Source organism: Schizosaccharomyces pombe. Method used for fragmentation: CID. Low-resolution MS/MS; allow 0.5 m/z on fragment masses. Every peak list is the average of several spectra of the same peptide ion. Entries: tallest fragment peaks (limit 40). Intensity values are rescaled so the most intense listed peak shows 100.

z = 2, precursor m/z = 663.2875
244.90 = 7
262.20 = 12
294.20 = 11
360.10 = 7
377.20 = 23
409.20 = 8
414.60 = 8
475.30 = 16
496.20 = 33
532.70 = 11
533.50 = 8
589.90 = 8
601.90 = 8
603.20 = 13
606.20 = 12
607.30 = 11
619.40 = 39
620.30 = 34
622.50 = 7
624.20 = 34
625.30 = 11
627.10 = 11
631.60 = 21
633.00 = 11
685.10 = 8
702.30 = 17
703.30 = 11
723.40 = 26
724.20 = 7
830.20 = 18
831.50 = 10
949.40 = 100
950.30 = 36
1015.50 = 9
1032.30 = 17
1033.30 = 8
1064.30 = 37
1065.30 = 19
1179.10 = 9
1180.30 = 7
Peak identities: y2 = 294.20, y3 = 409.20, y4 = 496.20, y5 = 624.20, y6 = 723.40, y8 = 949.40, y8++ = 475.30, y9 = 1064.30, y9++ = 532.70, y10++ = 589.90, b2 = 262.20, b3 = 377.20, b5 = 603.20, b6 = 702.30, b7 = 830.20, b9 = 1032.30, y5-H2O = 606.20, b2-NH3 = 244.90, b3-NH3 = 360.10, b6-NH3 = 685.10, b9-NH3 = 1015.50, y5 13C = 625.30, y8 13C = 950.30, b9 13C = 1033.30, y9 13C = 1065.30
Candidate sequences:
1) FNDPEVQSDM(+15.99)K: confident
Mods: oxidation on M10
Protein: Probable heat shock protein ssa1 (ssa1, Q10265)
Position in protein: 76-86
Stretches of unproven order: P4-E5, M10-K11